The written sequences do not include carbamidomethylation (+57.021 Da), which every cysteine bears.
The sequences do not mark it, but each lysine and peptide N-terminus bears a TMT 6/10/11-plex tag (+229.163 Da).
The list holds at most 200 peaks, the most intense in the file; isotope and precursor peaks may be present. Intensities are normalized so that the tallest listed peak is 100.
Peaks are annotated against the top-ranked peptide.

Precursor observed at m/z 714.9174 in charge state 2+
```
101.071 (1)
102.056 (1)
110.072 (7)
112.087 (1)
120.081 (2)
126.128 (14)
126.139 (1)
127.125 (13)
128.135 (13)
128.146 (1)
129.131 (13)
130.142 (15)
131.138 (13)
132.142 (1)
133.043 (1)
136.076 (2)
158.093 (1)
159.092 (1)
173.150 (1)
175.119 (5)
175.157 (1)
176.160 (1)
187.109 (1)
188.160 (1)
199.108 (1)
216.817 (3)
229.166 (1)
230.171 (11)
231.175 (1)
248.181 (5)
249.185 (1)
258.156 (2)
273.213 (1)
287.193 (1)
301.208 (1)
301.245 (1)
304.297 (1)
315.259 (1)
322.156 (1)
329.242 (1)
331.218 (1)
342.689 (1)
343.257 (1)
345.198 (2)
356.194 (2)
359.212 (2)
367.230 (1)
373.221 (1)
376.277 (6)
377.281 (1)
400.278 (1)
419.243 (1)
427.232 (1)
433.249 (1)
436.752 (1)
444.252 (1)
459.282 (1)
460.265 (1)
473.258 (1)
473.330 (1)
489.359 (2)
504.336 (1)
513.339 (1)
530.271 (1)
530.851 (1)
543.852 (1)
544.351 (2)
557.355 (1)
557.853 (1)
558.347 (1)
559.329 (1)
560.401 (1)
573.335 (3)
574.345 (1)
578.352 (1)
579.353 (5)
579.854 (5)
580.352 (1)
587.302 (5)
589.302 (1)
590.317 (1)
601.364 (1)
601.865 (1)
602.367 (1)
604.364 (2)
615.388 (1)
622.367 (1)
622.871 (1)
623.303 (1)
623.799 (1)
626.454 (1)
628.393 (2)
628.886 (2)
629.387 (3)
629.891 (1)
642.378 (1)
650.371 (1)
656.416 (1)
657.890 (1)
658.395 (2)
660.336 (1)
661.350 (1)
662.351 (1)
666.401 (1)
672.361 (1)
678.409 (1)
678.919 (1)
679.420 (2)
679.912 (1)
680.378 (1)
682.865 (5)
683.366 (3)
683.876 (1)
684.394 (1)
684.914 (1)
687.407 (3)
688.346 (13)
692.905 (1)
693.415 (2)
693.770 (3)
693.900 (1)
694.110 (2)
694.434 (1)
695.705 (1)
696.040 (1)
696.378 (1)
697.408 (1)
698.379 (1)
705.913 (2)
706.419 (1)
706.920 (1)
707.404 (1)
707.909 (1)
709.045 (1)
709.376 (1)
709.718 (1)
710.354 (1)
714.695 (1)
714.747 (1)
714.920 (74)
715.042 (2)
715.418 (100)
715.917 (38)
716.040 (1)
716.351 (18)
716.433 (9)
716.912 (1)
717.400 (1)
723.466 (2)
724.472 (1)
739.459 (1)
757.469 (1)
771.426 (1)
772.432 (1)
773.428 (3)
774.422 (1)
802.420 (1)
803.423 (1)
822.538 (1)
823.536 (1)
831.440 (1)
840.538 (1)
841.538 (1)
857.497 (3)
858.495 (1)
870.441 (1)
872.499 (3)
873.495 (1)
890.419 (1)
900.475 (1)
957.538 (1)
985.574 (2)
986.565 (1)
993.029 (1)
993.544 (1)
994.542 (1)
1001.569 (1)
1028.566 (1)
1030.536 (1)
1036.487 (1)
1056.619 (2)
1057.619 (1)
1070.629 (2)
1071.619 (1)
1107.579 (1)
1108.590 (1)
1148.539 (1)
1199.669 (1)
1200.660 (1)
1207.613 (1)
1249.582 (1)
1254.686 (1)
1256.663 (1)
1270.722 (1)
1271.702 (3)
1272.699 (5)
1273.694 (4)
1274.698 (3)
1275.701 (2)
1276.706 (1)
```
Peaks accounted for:
ion	m/z
y(1)	175.119
y(3)	373.221
y(4)	444.252
y(6)	656.416
y(8)	840.538
y(10)	1070.629
b(1)	359.212
b(2)	460.265
b(3)	589.302
b(4)	660.336
b(5)	773.428
b(6)	872.499
b(7)	985.574
b(8)	1056.619
y(1)-NH3	158.093
y(2)-H2O	258.156
y(3)-NH3	356.194
y(4)-NH3	427.232
y(8)-H2O	822.538
a(1)	331.218
precursor-H2O²⁺	705.913
precursor²⁺	714.920
E immonium	102.056
R-NH3 immonium	112.087
tag ion	230.171
reporter	126.128
reporter	127.125
reporter	128.135
reporter	129.131
reporter	130.142
reporter	131.138
reporter 13C	132.142
tag ion 13C	231.175
precursor-H2O²⁺ 13C	706.419
precursor-H2O²⁺ 13C2	706.920
precursor²⁺ 13C	715.418
precursor²⁺ 13C2	715.917
y(8) 13C	841.538
b(6) 13C	873.495
b(8) 13C	1057.619
Match: ETQ[Deamidated]ALVLAPTR (0.99)
Modified residues: deamidation on Q3; Formula: C60[13C]4H110N15[15N]O20; Precursor mass error: +1.1 ppm; Explained intensity: 60%; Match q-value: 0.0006; Taxon: Rattus norvegicus

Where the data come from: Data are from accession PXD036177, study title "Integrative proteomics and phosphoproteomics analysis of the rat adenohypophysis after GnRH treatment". This one is from Rattus norvegicus. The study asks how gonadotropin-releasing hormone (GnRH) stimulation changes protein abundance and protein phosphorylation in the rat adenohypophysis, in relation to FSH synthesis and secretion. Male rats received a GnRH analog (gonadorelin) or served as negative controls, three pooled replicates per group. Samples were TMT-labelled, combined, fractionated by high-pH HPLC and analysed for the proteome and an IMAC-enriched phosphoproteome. Protein cleavage by trypsin. The instrument in this experiment was Q Exactive HF; ions were fragmented by HCD.